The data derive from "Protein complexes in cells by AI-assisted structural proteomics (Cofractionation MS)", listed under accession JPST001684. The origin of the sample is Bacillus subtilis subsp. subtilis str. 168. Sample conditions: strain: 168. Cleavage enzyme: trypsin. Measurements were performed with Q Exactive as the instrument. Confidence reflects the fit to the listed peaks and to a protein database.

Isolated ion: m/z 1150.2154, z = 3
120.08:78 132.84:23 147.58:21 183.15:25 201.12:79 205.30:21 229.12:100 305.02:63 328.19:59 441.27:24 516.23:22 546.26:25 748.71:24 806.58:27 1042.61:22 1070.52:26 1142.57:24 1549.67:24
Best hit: DIVLELEEMGFEIEASHHEVAPGQHEIDFK (0.60)
Neutral mass: 3447.624 Da
Peak assignments:
229.12	b2+
201.12	a2+
120.08	imm. F
328.19	b3+
1070.52	y9+
441.27	b4+